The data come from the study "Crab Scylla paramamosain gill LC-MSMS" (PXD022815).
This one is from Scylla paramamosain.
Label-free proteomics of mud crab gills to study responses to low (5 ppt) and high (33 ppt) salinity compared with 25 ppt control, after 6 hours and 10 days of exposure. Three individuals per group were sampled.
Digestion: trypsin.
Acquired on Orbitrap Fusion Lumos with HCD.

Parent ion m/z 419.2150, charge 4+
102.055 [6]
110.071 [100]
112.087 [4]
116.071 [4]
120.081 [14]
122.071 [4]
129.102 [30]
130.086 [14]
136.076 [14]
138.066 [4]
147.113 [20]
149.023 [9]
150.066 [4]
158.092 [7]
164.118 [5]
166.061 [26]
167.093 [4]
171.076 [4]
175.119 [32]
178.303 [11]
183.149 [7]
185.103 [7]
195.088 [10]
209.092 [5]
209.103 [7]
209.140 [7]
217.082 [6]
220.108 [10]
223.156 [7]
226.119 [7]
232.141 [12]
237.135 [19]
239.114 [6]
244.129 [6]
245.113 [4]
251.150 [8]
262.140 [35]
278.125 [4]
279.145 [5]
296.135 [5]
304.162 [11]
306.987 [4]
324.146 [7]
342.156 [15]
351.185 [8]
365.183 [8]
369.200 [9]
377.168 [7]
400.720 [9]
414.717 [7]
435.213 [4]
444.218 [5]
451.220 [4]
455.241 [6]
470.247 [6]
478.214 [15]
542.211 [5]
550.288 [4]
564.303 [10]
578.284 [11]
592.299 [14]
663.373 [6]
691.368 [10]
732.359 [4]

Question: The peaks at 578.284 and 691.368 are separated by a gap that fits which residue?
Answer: Delta = 113.084; match: leucine or isoleucine (L/I) (residue mass 113.084).

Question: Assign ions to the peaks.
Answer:
m/z 110.071: imm H
m/z 262.140: y2
m/z 129.102: y1-H2O
m/z 147.113: y1
m/z 237.135: b2
m/z 342.156: internal HGF
m/z 478.214: y4
m/z 130.086: y1-NH3
m/z 120.081: imm F
m/z 578.284: b5
m/z 691.368: b6
m/z 414.717: b7++
m/z 377.168: y3
m/z 209.140: a2
m/z 663.373: a6
m/z 244.129: y2-H2O
m/z 455.241: internal GFHI
m/z 296.135: internal HAS
m/z 245.113: y2-NH3
m/z 550.288: a5
m/z 278.125: internal HAS-H2O

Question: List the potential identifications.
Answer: VHGFHIHASPITDDK
How sure: firm
Runners-up: nothing close

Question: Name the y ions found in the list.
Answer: y1, y2, y3 and y4.

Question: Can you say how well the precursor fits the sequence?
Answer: A theoretical m/z of 419.2153 puts the error at -0.8 ppm.

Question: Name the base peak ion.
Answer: m/z 110.071 corresponds to imm H, i.e. the immonium ion of histidine.

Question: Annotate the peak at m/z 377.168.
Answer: The peak at m/z 377.168 is assigned to y3, which represents the last 3 residues (DDK), charge 1+.